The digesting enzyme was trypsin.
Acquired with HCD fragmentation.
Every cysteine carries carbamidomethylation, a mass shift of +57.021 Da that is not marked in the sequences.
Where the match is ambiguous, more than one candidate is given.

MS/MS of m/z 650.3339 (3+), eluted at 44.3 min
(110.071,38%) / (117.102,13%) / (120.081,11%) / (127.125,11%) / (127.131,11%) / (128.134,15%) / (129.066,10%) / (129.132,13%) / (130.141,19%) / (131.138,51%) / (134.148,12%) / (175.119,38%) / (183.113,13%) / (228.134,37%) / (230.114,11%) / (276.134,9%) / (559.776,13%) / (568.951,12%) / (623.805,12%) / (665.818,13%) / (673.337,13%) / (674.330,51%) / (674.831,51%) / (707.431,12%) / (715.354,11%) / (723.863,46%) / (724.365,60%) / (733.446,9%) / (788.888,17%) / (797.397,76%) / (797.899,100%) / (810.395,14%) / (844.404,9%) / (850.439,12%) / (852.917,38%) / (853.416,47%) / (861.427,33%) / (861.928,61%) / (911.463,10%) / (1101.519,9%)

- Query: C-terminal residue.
  Arginine, i.e. R.

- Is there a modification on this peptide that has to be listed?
  No, nothing to report.

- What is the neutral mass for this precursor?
  1947.980 Da, the result of (m/z minus 1.00728) times 3.

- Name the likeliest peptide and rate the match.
  1. GAVQFVTQYQHSSGQRR (90%)

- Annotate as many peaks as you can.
    110.071 imm(H)
  120.081 imm(F)
  129.066 b2
  175.119 y1
  228.134 b3
  230.114 TQ internal
  276.134 QF internal
  559.776 y9(2+)
  623.805 y10(2+)
  665.818 y11-NH3(2+)
  673.337 y6-NH3
  674.330 y11(2+)
  674.831 y11(2+) isotope
  715.354 y12-NH3(2+)
  723.863 y12(2+)
  724.365 y12(2+) isotope
  788.888 y13-NH3(2+)
  797.397 y13(2+)
  797.899 y13(2+) isotope
  810.395 y7-NH3
  852.917 y14-NH3(2+)
  853.416 y14-NH3(2+) isotope
  861.427 y14(2+)
  861.928 y14(2+) isotope
  1101.519 y9-NH3